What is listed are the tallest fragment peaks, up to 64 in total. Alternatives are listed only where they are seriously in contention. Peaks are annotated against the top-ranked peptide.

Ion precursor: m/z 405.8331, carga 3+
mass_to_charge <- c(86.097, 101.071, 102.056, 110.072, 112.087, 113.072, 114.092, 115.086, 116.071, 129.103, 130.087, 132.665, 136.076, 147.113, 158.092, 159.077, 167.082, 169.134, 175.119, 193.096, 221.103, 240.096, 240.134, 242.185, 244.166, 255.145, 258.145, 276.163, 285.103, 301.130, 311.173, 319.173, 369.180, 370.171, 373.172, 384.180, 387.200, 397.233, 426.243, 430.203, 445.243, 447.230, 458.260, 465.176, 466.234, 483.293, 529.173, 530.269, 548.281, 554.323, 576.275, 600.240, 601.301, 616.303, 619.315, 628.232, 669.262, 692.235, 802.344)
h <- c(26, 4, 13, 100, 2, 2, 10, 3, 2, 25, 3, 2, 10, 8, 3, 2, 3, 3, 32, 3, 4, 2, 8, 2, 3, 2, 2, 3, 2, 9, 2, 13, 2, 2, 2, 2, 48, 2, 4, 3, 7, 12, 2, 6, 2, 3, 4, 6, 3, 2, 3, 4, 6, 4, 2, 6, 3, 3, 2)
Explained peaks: 175.119 y1; 387.200 y3; 802.344 y6; 285.103 b2; 529.173 b4; 692.235 b5; 158.092 y1-NH3; 370.171 y3-NH3; 221.103 b2-CH4SO; 465.176 b4-CH4SO; 301.130 int YH; 102.056 imm(E); 110.072 imm(H); 112.087 imm(R-NH3); 136.076 imm(Y)
Putative IDs:
#1 HM(+15.99)EDYHPDR	very high, 98%
Modified residues: oxidation on M2; Elemental formula: C50H70N16O18S; Calculated mass: 1214.4775 Da; Mass error: -0.0 ppm; Bond coverage: 6 of 8; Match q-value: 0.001; Protein: Rho guanine nucleotide exchange factor 7 (Arhgef7, Q9ES28); Location: 402-410; Organism: Mus musculus; Order not shown by the fragments: H1-M2, P7-D8

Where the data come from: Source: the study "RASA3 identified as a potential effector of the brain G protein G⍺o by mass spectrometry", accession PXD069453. Species: Mus musculus. The proteins had been digested by trypsin. Data acquired on Q Exactive Plus.